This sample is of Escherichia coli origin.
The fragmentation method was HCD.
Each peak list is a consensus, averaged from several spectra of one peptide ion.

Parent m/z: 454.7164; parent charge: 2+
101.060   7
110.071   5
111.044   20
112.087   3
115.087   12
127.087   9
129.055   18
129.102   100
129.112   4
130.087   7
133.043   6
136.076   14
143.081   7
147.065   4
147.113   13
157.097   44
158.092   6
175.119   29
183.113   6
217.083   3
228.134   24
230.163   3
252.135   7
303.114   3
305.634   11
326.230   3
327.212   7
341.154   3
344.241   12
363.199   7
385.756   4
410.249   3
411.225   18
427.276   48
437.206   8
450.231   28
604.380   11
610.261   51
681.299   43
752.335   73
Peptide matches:
- GVAAC(cam)SSTR (prob. 0.99)
Modified residues: carbamidomethylation on C5
Formula: C34H61N13O14S
Calculated monoisotopic mass: 907.4182 Da
Matched intensity: 66%
Bonds covered: 6 of 8
Protein's organism: Escherichia coli
Residues the ladder does not order: G1-V2, S7-T8
Interpreted peaks: 175.119 [y1] | 363.199 [y3] | 450.231 [y4] | 610.261 [y5] | 305.634 [y5²⁺] | 681.299 [y6] | 341.154 [y6²⁺] | 752.335 [y7] | 157.097 [b2] | 228.134 [b3] | 158.092 [y1-NH3] | 129.102 [a2] | 115.087 [int(AA-CO)] | 143.081 [int(AA)] | 303.114 [int(AAC(cam))] | 112.087 [Imm-R-NH3] | 129.112 [Imm-R] | 133.043 [Imm-C(cam)]